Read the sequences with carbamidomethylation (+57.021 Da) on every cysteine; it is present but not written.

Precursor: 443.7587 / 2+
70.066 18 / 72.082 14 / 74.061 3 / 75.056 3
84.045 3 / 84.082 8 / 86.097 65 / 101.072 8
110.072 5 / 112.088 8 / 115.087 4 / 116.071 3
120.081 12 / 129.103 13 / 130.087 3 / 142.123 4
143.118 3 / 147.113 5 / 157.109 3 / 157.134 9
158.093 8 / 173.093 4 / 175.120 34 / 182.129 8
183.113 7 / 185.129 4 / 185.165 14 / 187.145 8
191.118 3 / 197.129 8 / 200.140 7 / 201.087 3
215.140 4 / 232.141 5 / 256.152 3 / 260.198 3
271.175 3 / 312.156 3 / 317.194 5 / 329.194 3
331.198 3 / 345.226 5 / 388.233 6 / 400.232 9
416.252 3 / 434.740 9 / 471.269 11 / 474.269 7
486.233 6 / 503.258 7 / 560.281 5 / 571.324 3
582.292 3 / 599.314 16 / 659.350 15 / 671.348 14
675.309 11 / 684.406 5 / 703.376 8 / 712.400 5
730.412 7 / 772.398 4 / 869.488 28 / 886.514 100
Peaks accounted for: imm E-H2O 84.045, imm L/I 86.097, imm R-NH3 112.088, y1-H2O 157.109, y1-NH3 158.093, y1 175.120, y2-NH3 271.175, a3 329.194, b4 486.233, a5 571.324, b5-NH3 582.292, b5 599.314, a6 684.406, b6 712.400, y6 730.412, precursor 886.514
Leading candidate: RAEELLR (confidence 90%)
Modified residues: none | Monoisotopic mass: 885.5032 Da | Mass error: -0.4 ppm | Bonds covered: 4 of 6 | Neutral mass: 885.503 Da | Residues the ladder does not order: A2-E4

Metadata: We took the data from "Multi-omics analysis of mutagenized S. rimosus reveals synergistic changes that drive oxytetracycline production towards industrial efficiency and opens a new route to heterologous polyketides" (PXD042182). Organism: Streptomyces rimosus subsp. rimosus. Sample details: material: cells. The protease used was trypsin. The measurements were made on Q Exactive HF. The software merged each recognised isotope cluster into one peak at charge 1.